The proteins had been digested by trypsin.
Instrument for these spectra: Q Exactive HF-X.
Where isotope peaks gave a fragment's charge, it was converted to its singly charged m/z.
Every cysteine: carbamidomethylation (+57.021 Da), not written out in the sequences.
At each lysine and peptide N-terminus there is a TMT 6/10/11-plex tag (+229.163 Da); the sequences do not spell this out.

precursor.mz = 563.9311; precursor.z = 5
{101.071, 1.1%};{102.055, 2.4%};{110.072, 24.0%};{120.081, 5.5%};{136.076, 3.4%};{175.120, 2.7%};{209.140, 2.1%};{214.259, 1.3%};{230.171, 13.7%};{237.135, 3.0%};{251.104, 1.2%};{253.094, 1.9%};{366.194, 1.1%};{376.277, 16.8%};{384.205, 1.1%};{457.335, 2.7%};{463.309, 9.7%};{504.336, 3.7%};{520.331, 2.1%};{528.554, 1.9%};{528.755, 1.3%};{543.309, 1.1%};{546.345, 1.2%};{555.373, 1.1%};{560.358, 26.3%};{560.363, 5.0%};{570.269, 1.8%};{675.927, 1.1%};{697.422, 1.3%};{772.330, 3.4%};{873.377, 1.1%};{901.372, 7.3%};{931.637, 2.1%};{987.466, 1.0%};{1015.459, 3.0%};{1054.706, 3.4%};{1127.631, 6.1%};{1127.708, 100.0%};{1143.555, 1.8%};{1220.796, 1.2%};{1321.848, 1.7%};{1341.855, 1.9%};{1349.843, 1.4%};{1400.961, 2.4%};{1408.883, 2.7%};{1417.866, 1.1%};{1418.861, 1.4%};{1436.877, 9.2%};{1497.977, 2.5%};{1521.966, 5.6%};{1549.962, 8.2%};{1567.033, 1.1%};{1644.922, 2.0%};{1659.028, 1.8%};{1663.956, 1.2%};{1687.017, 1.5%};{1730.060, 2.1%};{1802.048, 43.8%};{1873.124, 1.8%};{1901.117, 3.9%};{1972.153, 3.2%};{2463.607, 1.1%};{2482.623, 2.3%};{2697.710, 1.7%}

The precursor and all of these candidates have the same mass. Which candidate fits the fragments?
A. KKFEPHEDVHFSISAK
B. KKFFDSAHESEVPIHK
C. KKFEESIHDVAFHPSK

Choice C (KKFEESIHDVAFHPSK). Matched b and y ions per candidate: 2 for A, 1 for B and 12 for C.

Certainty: secure
Peak annotations: 102.06 E immonium; 110.07 H immonium; 120.08 F immonium; 230.17 intact tag; 253.09 internal HD; 376.28 y1+; 463.31 y2+; 560.36 y3+; 697.42 y4+; 1220.80 b4+; 1321.85 a5+; 1349.84 b5+; 1408.88 a6+; 1418.86 b6-H2O+; 1436.88 b6+; 1521.97 a7+; 1549.96 b7+; 1659.03 a8+; 1687.02 b8+; 1802.05 b9+; 1873.12 a10+; 1901.12 b10+; 1972.15 b11+